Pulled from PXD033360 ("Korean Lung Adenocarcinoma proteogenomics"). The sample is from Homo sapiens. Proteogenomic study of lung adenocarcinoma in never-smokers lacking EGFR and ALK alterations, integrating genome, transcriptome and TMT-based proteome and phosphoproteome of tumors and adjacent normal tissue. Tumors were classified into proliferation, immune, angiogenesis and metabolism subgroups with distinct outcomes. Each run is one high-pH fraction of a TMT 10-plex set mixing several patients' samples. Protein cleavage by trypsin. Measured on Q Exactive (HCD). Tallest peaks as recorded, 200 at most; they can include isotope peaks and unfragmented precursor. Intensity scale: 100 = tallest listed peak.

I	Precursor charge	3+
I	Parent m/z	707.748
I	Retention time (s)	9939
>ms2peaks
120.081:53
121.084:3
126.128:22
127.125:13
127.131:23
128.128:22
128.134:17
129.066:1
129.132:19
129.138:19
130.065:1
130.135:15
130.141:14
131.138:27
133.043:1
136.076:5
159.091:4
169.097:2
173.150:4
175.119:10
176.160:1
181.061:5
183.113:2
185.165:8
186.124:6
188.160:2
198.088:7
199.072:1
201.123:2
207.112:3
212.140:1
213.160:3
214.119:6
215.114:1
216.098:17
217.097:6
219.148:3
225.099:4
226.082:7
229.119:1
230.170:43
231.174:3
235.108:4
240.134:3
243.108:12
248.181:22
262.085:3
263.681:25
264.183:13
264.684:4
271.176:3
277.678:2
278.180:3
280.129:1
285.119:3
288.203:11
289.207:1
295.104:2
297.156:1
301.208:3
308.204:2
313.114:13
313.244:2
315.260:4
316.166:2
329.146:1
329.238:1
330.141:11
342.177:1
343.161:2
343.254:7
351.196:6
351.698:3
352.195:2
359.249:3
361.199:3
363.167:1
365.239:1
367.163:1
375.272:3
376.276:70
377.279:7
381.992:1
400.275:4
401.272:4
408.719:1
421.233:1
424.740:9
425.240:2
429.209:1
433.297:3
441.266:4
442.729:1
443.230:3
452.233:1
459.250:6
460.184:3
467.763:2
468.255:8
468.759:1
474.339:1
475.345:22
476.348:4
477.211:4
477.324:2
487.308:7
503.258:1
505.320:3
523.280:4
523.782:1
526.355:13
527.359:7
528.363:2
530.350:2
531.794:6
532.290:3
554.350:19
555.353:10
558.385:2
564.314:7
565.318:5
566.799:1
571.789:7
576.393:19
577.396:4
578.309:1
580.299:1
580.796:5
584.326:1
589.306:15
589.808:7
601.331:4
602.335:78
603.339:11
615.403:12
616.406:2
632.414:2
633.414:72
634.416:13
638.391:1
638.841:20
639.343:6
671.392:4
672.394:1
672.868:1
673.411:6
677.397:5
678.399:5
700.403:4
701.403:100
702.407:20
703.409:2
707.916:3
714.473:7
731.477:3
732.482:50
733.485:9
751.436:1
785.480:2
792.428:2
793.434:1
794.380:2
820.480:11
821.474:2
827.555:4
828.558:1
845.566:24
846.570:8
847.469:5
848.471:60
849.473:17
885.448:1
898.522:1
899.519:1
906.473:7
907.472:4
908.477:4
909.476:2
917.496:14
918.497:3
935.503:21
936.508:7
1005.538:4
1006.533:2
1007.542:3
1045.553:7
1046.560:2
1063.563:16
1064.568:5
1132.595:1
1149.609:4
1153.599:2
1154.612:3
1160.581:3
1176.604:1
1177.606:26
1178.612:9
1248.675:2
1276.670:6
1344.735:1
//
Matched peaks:
* 120.081 = imm. F
* 121.084 = imm. F isotope
* 126.128 = tag reporter
* 127.125 = tag reporter
* 127.131 = tag reporter
* 128.128 = tag reporter
* 128.134 = tag reporter
* 129.132 = tag reporter
* 129.138 = tag reporter
* 130.135 = tag reporter
* 130.141 = tag reporter
* 131.138 = tag reporter
* 183.113 = int. TV-H2O
* 185.165 = int. VI-CO
* 186.124 = int. NV-CO
* 198.088 = int. SQ-H2O
* 201.123 = int. TV
* 207.112 = int. FS-CO
* 213.160 = int. VI
* 214.119 = int. NV
* 215.114 = int. QN-CO
* 216.098 = int. SQ
* 217.097 = int. FS-H2O
* 230.170 = intact tag
* 231.174 = intact tag isotope
* 235.108 = int. FS
* 243.108 = int. QN
* 308.204 = y4-H2O++
* 315.260 = a1+
* 330.141 = int. SQN
* 342.177 = int. QNV
* 343.254 = b1+
* 359.249 = y1-NH3+
* 363.167 = int. FSQ
* 376.276 = y1+
* 377.279 = y1+ isotope
* 400.275 = b2+
* 429.209 = int. SQNV
* 475.345 = y2+
* 476.348 = y2+ isotope
* 477.211 = int. FSQN
* 487.308 = b3+
* 558.385 = y3-H2O+
* 576.393 = y3+
* 577.396 = y3+ isotope
* 584.326 = b4-H2O+
* 602.335 = b4+
* 603.339 = b4+ isotope
* 615.403 = y4-H2O+
* 616.406 = y4-H2O+ isotope
* 633.414 = y4+
* 634.416 = y4+ isotope
* 673.411 = a5+
* 701.403 = b5+
* 702.407 = b5+ isotope
* 703.409 = b5+ 2nd isotope
* 714.473 = y5-H2O+
* 732.482 = y5+
* 733.485 = y5+ isotope
* 820.480 = a6+
* 827.555 = y6-H2O+
* 828.558 = y6-H2O+ isotope
* 845.566 = y6+
* 846.570 = y6+ isotope
* 848.471 = b6+
* 849.473 = b6+ isotope
* 917.496 = b7-H2O+
* 918.497 = b7-H2O+ isotope
* 935.503 = b7+
* 936.508 = b7+ isotope
* 1045.553 = b8-H2O+
* 1046.560 = b8-H2O+ isotope
* 1063.563 = b8+
* 1064.568 = b8+ isotope
* 1149.609 = a9+
* 1160.581 = b9-NH3+
* 1177.606 = b9+
* 1178.612 = b9+ isotope
* 1248.675 = a10+
* 1276.670 = b10+
Ranked matches: {"[TMT6plex]-LGSDVFSQNVIVGTVK[TMT6plex]": "99%"}
Modified residues: a TMT 6/10/11-plex tag on the N-terminus and a TMT 6/10/11-plex tag on K16; Protein: Calcium-independent phospholipase A2-gamma (PNPLA8, Q9NP80); Species: Homo sapiens; Observed mass: 2120.222 Da